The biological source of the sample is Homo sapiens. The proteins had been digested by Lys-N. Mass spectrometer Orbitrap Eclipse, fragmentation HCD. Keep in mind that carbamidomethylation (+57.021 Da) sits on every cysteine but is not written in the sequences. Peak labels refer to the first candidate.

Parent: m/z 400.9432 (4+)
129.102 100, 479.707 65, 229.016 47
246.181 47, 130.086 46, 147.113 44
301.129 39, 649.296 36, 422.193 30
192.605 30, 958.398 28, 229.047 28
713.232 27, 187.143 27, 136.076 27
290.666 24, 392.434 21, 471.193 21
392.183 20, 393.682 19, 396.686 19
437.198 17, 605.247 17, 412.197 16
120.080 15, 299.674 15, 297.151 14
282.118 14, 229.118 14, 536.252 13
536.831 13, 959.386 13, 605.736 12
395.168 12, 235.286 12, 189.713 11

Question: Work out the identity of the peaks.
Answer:
  147.113 y1
  246.181 y2
  649.296 y5
  393.682 y6 2+
  422.193 y7 2+
  958.398 y8
  479.707 y8 2+
  536.252 y9 2+
  437.198 y11 3+
  129.102 y1-H2O
  130.086 y1-NH3
  471.193 y8-NH3 2+
  412.197 b3-NH3
  396.686 prec-NH3 4+
  229.118 IN[Deamidated] internal
  301.129 YH internal
  136.076 imm. Y

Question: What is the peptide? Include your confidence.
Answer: KYHTIN[Deamidated]GHNCEVK (confidence 0.99)

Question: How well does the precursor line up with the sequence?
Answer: Expected m/z 400.9439; deviation -1.7 ppm.

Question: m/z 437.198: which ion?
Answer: At m/z 437.198 the ion is y11 3+, which denotes the last 11 residues (HTINGHNCEVK), charge 3+.

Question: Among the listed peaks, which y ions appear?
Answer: y1, y2, y5, y6, y7, y8, y9 and y11.